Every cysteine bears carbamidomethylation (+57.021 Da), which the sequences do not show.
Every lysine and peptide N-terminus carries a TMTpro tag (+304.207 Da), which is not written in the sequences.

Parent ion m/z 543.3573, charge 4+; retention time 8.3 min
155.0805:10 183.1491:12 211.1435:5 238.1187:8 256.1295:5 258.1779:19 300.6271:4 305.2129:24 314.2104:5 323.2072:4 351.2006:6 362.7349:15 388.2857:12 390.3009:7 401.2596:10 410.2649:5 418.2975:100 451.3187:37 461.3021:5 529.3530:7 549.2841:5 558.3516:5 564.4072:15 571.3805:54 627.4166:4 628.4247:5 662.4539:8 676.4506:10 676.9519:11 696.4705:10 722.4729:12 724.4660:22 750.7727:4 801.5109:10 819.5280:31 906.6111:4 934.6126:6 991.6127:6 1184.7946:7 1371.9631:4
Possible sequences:
#1 LPPPKPLPGTLK, 99%
PTMs: only the fixed ones
Formula: C85[13C]21H179N17[15N]6O23
Calculated monoisotopic mass: 2169.4071 Da
Explained intensity: 74%
Protein: Disintegrin and metalloproteinase domain-containing protein 10 (ADAM10, O14672)
Protein positions: 710-721
Organism: Homo sapiens
Stretches of unproven order: P2-K5, P6-L7, G9-T10
Fragment matches:
mz,ion
155.0805,internal PG
183.1491,internal PL-CO
211.1435,internal PL
238.1187,internal PGT-H2O
256.1295,internal PGT
305.2129,whole tag
390.3009,a(1)
401.2596,y(5)-H2O++
410.2649,y(5)++
418.2975,b(1)
451.3187,y(1)
564.4072,y(2)
571.3805,b(5)++
627.4166,internal PPK
676.4506,b(7)++
676.9519,b(7)++ isotope
722.4729,y(4)
724.4660,internal PPPK
801.5109,y(5)-H2O
819.5280,y(5)

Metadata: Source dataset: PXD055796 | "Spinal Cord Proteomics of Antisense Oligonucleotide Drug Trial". Taxonomy: Homo sapiens. Conditions of this sample: run type: fraction series; material: spinal cord tissue; extract: high-pH reversed-phase peptide fraction; fraction: 54. The sample was digested using trypsin. The mass spectrometer used was Orbitrap Astral, with HCD as the fragmentation method.